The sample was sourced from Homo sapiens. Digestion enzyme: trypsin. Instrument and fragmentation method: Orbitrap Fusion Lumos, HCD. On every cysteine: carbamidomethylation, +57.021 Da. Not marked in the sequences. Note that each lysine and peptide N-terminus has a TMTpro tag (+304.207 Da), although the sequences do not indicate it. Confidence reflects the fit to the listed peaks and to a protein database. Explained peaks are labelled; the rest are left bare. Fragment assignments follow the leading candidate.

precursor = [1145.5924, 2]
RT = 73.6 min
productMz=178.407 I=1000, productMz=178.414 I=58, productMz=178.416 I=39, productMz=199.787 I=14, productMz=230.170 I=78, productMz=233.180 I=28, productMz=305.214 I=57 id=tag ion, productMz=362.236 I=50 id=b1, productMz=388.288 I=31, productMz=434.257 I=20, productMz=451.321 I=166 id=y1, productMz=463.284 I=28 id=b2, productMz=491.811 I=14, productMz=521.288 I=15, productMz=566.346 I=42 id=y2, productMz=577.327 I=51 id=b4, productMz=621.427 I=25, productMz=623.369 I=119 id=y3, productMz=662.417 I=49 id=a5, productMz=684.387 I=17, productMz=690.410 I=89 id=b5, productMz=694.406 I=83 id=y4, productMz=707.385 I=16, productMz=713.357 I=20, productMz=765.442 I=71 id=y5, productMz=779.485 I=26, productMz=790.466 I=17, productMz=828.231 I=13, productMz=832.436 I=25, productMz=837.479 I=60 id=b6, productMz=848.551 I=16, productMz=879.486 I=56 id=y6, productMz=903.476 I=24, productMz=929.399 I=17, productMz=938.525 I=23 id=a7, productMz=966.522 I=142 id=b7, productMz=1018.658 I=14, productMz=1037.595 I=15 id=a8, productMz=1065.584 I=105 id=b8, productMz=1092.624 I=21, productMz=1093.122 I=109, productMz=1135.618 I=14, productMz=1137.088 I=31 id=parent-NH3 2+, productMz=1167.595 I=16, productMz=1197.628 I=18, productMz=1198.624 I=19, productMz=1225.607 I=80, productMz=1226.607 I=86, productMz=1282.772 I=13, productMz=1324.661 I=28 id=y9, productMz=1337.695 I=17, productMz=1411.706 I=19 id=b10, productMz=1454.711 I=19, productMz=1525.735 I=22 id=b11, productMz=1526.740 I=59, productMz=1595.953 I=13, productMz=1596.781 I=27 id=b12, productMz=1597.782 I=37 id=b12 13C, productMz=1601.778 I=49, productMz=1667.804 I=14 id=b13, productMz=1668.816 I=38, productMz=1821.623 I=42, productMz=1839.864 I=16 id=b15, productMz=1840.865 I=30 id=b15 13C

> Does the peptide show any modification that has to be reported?
None.

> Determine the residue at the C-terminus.
K (lysine).

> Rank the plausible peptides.
GTGGIFEVCWNAAGDK (99%)

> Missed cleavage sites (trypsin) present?
No site was missed.

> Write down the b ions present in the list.
b1, b2, b4, b5, b6, b7, b8, b10, b11, b12, b13 and b15.

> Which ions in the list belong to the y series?
y1, y2, y3, y4, y5, y6 and y9.

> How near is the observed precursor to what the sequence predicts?
The m/z should be 1145.5927 in theory, so the error is -0.3 ppm.